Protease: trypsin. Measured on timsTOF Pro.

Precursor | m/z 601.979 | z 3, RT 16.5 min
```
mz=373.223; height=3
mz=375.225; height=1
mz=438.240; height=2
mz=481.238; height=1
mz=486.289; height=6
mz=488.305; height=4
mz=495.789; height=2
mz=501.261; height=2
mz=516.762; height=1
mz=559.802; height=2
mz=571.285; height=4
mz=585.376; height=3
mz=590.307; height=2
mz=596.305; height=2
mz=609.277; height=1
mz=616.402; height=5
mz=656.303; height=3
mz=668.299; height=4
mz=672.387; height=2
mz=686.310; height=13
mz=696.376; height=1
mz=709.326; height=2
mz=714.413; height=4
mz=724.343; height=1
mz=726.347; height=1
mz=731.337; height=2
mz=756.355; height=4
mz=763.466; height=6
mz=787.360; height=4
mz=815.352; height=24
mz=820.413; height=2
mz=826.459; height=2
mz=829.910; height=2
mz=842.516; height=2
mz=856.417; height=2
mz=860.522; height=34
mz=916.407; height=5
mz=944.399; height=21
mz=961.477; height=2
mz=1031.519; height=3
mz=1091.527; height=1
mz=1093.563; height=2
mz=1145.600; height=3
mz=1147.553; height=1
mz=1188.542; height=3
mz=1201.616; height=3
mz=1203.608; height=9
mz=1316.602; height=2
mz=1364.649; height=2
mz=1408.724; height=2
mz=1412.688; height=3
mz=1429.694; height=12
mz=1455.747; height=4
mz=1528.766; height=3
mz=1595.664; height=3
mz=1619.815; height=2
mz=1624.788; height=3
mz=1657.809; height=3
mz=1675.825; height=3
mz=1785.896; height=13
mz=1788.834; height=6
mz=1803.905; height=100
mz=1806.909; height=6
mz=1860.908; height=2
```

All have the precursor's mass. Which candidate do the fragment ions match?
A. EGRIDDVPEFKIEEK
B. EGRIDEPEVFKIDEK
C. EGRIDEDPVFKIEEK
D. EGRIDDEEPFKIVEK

Chosen: D (EGRIDDEEPFKIVEK). The number of matched b and y ions is 5 for A, 3 for B, 4 for C and 14 for D.

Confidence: near certain
Fragment annotation: 375.225 is y3; 488.305 is y4; 616.402 is y5; 763.466 is y6; 860.522 is y7; 559.802 is y9(2+); 571.285 is b5; 686.310 is b6; 815.352 is b7; 944.399 is b8; 1316.602 is b11; 1429.694 is b12; 1528.766 is b13; 1657.809 is b14; 842.516 is y7-H2O; 486.289 is y8-H2O(2+); 438.240 is b4-H2O; 668.299 is b6-H2O; 1412.688 is b12-NH3; 820.413 is b14-H2O(2+); 787.360 is a7; 596.305 is p-NH3(3+); 1803.905 is p; 373.223 is internal-PFK; 585.376 is internal-PFKIV; 714.413 is internal-PFKIVE